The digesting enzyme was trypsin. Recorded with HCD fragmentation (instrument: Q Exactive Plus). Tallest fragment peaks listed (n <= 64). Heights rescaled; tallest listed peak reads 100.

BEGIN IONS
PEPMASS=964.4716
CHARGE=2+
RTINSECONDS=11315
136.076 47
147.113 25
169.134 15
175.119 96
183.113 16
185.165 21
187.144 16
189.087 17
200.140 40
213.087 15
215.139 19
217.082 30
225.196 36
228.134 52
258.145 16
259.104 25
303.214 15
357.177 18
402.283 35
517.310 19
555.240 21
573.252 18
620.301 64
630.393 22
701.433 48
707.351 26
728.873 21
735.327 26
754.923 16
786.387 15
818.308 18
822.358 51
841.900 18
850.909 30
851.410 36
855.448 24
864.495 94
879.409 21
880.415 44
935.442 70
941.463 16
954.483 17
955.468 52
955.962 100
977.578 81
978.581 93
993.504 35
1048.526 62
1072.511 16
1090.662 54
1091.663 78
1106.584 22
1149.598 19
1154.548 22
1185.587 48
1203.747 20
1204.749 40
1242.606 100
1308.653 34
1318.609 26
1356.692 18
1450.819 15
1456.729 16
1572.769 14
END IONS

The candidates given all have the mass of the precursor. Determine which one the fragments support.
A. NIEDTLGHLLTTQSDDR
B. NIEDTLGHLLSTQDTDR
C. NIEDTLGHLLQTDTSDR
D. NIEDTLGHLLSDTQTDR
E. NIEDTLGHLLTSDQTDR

Select D (NIEDTLGHLLSDTQTDR). Totals of matched b and y ions: 16 for A, 17 for B, 16 for C, 19 for D and 16 for E.

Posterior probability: 99%
What each peak is:
175.119 → y1
187.144 → int TL-CO
189.087 → int DT-CO
200.140 → a2
215.139 → int TL
217.082 → int DT
228.134 → b2
357.177 → b3
555.240 → b5-H2O
573.252 → b5
620.301 → y5
728.873 → y13²⁺
735.327 → y6
786.387 → y14²⁺
822.358 → y7
841.900 → y15-H2O²⁺
850.909 → y15²⁺
851.410 → y15²⁺ 13C
880.415 → b8
935.442 → y8
955.468 → precursor-H2O²⁺
955.962 → precursor-NH3²⁺
993.504 → b9
1048.526 → y9
1106.584 → b10
1185.587 → y10
1242.606 → y11
1308.653 → b12
1456.729 → y13